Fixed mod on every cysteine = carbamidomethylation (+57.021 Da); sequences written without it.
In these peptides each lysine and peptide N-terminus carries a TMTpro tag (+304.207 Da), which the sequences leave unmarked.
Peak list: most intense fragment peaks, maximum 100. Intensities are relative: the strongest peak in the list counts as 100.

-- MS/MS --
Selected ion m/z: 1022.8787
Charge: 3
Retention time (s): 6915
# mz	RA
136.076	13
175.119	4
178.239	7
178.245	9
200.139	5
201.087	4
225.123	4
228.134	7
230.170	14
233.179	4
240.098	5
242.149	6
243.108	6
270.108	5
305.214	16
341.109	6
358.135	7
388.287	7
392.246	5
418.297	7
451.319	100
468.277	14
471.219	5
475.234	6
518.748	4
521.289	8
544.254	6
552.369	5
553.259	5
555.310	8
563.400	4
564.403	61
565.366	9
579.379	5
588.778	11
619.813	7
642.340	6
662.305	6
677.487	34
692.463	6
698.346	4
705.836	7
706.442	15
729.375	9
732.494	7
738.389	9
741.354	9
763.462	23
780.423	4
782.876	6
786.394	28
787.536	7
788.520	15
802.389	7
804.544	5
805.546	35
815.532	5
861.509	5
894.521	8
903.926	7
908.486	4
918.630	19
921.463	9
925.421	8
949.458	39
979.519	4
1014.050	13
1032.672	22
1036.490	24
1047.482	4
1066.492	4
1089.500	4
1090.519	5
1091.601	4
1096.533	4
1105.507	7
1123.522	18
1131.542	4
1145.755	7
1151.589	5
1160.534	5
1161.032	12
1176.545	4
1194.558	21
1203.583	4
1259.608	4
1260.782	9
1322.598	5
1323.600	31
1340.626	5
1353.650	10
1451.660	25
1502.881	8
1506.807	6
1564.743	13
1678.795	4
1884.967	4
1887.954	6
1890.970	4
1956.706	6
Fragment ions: 451.319 [y1+], 564.403 [y2+], 677.487 [y3+], 805.546 [y4+], 918.630 [y5+], 1032.672 [y6+], 1145.755 [y7+], 1260.782 [y8+], 1502.881 [y10+], 468.277 [b1+], 555.310 [b2+], 642.340 [b3+], 729.375 [b4+], 786.394 [b5+], 949.458 [b6+], 1036.490 [b7+], 1123.522 [b8+], 1194.558 [b9+], 1323.600 [b10+], 1451.660 [b11+], 1564.743 [b12+], 1678.795 [b13+], 787.536 [y4-H2O+], 788.520 [y4-NH3+], 1105.507 [b8-H2O+], 1176.545 [b9-H2O+], 921.463 [a6+], 200.139 [internal-IN-CO], 201.087 [internal-AE], 228.134 [internal-IN], 242.149 [internal-QI], 243.108 [internal-NQ], 358.135 [internal-NQD], 471.219 [internal-INQD], 136.076 [Y immonium], 305.214 [whole tag]
Best match: YSSSGYSSAEQINQDLNIQLLK 0.99
Chemical formula: C122[13C]14H218N30[15N]4O45
Intensity explained: 61%
Bonds covered: 21 of 21
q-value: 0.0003
Protein match: Protein FAM219A (FAM219A, Q8IW50)
Organism: Homo sapiens
Measured neutral mass: 3065.614 Da

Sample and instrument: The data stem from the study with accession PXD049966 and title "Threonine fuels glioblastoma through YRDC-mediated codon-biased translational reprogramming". The origin of the sample is Homo sapiens. Cell pellets lysed in NP-40 buffer with protease and phosphatase inhibitors; 50 µg protein trypsin-digested, TMTpro labelled, fractionated, and analysed on an Orbitrap Fusion Lumos with MS2 acquisition. Sample details: strain: GSC456; material: glioblastoma stem cells; health: glioblastoma; fraction: 04. Protein cleavage by trypsin. Setup: Orbitrap Fusion Lumos, HCD.